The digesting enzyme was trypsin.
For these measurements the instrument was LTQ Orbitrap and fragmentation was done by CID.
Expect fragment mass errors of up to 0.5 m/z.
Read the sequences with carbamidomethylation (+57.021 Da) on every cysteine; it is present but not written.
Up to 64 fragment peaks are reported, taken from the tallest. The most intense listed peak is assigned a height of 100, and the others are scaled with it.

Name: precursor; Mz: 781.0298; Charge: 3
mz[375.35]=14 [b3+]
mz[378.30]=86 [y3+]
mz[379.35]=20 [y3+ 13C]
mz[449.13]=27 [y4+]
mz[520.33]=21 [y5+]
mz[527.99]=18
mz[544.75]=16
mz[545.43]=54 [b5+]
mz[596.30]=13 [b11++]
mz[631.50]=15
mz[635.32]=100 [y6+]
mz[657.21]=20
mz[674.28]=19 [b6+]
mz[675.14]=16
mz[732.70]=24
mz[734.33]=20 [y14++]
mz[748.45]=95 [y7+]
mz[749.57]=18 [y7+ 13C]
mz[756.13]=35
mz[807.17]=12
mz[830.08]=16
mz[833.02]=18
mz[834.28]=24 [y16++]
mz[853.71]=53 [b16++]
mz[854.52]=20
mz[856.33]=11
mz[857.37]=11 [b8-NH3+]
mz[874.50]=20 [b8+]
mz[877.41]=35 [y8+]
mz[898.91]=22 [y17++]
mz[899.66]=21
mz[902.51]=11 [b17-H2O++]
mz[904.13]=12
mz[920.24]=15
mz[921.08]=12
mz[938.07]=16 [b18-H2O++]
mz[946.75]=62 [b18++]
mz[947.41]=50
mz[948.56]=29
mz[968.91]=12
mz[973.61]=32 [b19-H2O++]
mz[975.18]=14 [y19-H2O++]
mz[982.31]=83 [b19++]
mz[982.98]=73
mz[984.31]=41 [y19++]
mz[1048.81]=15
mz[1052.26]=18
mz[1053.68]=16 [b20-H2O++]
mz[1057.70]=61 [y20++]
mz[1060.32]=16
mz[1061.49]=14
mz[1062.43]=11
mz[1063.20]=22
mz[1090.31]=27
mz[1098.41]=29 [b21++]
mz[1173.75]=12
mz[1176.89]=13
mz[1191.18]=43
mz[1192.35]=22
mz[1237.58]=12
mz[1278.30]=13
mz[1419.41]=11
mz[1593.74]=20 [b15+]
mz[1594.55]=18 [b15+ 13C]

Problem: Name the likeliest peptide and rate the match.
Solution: NLFAVELSDAMSDAEIDAACAK, firm

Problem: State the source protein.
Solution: Acetyl-CoA decarbonylase/synthase complex subunit gamma (LNN31_14570, A0ABY6HCC1, Acetobacterium wieringae), residues 92 to 113 (other genes whose proteins hold it: 1).

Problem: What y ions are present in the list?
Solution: y3, y4, y5, y6, y7, y8, y14, y16, y17, y19 and y20.

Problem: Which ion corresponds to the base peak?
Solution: mz=635.32; ion=y6+; description=the last 6 residues (DAACAK), charge 1+

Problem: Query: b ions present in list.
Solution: b3, b5, b6, b8, b11, b15, b16, b18, b19 and b21.